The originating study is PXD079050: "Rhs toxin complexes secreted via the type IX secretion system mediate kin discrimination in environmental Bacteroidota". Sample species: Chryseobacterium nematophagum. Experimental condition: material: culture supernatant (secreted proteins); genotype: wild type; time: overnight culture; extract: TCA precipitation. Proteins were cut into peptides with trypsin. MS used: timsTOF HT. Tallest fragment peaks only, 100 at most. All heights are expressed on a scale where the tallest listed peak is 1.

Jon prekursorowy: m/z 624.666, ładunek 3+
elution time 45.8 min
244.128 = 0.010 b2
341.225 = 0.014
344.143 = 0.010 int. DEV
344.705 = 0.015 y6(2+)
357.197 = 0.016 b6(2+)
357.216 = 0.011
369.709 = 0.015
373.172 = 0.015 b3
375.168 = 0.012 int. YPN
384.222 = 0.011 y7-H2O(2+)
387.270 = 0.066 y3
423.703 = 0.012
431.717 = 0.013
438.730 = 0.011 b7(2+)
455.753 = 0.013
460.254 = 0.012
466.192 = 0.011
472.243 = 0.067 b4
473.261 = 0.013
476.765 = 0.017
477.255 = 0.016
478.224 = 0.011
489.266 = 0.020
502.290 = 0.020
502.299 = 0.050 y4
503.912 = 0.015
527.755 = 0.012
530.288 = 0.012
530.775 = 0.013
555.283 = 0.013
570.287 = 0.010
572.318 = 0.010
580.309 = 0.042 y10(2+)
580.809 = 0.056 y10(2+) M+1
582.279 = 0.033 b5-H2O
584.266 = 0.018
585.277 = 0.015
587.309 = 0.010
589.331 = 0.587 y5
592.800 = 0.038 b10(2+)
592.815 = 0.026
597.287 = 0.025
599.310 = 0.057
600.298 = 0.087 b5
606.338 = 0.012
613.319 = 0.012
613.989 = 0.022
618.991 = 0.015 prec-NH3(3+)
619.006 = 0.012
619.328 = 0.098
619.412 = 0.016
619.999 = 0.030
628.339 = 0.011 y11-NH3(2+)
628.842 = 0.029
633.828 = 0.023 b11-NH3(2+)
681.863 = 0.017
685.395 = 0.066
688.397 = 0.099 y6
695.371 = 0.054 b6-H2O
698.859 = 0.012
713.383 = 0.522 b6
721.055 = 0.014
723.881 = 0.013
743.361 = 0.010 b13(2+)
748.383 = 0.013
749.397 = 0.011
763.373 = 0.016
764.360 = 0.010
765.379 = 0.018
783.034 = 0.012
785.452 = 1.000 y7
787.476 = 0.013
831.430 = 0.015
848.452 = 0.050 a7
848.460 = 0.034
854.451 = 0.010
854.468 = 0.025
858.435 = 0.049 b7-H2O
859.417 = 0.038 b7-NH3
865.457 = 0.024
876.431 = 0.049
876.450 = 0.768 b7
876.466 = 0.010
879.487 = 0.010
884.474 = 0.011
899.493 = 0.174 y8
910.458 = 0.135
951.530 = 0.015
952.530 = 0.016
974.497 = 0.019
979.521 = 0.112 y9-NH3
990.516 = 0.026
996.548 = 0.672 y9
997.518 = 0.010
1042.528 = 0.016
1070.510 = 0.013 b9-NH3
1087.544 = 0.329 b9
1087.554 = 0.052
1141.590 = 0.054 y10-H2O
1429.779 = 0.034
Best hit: KDEVQLYPNPVSDVLR - 0.99
Molecular formula: C83H134N22O27
Calculated monoisotopic mass: 1870.9789 Da
Share of listed intensity explained: 79%
Bond coverage: 12 of 15
Cleavage: one end was not made by the enzyme